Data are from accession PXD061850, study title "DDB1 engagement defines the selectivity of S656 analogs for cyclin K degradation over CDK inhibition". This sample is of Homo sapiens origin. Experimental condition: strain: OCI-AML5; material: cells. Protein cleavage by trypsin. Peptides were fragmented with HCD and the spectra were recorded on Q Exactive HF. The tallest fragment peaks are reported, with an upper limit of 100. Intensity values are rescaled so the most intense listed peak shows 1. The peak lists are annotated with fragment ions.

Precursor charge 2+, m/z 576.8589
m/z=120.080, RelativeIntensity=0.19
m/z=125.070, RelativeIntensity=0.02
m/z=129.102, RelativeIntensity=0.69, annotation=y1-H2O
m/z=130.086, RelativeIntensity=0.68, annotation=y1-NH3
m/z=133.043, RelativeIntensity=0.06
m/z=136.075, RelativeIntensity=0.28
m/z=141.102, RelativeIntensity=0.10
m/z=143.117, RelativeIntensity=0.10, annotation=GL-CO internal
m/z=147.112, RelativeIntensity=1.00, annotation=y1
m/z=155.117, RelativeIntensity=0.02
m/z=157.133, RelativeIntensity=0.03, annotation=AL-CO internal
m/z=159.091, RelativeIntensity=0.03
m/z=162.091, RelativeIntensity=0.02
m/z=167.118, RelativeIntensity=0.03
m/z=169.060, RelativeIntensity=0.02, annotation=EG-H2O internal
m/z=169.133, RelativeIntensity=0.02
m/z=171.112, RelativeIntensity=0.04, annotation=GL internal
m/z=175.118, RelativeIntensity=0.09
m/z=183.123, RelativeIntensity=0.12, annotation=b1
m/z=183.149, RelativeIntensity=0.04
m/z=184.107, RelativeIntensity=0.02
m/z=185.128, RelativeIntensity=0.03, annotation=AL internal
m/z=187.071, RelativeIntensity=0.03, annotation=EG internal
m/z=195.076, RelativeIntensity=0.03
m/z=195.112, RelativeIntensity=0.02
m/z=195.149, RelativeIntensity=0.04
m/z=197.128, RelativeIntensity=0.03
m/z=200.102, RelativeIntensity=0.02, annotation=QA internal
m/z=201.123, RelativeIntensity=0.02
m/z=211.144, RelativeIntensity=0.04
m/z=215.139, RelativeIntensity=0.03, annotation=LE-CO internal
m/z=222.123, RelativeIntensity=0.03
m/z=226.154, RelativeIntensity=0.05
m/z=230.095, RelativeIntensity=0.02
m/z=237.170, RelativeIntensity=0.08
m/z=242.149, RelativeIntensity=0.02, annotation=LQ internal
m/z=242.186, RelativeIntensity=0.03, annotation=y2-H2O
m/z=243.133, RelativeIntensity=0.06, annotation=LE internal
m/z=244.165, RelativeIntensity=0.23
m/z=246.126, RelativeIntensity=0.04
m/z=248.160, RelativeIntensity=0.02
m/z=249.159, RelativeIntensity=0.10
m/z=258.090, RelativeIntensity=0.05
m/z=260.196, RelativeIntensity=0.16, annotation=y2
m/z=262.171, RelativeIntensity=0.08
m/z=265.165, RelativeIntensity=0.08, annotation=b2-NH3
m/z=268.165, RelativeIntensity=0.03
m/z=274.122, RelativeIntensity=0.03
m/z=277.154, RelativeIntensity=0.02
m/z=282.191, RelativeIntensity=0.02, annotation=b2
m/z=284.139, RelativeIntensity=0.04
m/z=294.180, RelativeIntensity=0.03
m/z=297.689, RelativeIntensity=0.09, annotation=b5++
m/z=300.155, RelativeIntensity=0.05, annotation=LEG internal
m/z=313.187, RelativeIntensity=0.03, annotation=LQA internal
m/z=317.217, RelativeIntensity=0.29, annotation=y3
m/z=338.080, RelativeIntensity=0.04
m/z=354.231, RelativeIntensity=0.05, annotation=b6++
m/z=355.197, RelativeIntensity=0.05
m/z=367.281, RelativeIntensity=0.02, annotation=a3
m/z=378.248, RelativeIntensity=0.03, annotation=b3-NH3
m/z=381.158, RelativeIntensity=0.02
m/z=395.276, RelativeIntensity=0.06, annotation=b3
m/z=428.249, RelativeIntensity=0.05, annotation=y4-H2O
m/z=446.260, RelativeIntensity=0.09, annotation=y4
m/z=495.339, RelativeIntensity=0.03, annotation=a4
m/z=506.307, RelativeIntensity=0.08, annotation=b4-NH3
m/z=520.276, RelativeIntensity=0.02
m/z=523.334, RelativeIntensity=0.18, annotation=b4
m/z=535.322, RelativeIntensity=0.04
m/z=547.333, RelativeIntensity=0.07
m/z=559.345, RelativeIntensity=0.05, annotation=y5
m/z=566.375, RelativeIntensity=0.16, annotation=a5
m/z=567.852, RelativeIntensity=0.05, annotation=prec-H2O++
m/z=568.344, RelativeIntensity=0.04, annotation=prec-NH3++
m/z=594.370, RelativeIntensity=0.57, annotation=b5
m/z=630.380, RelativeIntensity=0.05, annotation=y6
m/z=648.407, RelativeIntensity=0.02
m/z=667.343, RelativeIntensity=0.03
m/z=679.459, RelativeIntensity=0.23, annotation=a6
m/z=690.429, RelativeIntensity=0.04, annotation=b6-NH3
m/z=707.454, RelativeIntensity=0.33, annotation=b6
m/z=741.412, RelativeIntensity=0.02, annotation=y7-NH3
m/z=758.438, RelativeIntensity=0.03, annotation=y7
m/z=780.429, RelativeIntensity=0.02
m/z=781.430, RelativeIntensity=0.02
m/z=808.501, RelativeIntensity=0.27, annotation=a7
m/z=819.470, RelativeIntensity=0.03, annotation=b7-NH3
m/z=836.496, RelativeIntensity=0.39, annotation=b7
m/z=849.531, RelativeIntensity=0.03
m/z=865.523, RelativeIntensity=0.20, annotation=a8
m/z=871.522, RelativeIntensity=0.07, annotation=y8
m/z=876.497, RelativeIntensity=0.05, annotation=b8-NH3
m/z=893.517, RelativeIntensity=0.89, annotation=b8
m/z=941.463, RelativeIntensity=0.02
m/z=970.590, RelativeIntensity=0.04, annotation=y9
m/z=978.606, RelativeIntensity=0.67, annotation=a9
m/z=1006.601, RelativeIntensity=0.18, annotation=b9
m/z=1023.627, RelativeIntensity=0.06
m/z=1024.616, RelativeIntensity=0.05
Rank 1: [Delta:H(2)C(2)]-RVLQALEGLK - highly likely
Precursor error: +0.5 ppm
Bond coverage: 9 of 9
Protein match: Small ribosomal subunit protein eS19 (RPS19, P39019)
Position in protein: 102-111
Organism: Homo sapiens
Neutral mass: 1151.703 Da
Order taken from the database: none